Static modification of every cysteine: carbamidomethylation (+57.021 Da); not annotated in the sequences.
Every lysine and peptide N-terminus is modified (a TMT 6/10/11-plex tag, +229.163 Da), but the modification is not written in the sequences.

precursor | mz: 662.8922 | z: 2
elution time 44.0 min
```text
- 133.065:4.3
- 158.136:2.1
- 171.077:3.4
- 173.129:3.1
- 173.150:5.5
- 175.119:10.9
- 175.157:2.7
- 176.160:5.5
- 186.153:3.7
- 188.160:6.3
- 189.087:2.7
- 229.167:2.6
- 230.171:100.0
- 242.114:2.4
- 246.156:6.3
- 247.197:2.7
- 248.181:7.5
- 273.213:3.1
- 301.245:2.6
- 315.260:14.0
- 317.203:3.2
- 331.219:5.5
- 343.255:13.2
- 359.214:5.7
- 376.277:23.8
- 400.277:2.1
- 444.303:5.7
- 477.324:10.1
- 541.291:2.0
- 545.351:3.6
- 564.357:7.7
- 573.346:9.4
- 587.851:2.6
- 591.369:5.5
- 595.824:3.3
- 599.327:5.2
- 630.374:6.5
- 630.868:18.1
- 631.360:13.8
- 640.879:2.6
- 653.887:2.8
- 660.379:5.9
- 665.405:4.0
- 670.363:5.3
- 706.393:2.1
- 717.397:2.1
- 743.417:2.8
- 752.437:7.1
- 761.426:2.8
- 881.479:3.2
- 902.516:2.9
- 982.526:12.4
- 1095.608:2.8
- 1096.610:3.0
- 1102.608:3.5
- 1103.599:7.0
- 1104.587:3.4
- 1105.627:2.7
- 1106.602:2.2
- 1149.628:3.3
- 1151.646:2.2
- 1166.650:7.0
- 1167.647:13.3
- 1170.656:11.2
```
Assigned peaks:
- y1 +K, 376.277
- y2 +T, 477.324
- y3 +S, 564.357
- y4 +T, 665.405
- y5 +S, 752.437
- y6 +E, 881.479
- y7 +T, 982.526
- b1 +I, 343.255
- b2 +T, 444.303
- b3 +E, 573.346
- b4 +S, 660.379
- b5 +T, 761.426
- b5-H2O, 743.417
- a1, 315.260
- a3, 545.351
- precursor-H2O^2, 653.887
- intact tag, 230.171
Suggested sequence: ITESTSTK
Reliability: firm
Lower-ranked matches: none
Calculated monoisotopic mass: 1323.7651 Da | Error: +3.5 ppm | Intensity explained: 50% | Bonds covered: 7 of 7 | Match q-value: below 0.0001 | Organism: Mus musculus | Observed mass: 1323.770 Da

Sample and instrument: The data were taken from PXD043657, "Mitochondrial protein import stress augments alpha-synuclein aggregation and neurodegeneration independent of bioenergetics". Sample source (organism): Mus musculus. Experimental condition: material: spinal cord, Triton X-100 insoluble fraction; extract: 0.5% Triton X-100 insoluble fraction. The protease here was trypsin. These spectra were measured on Orbitrap Fusion Lumos.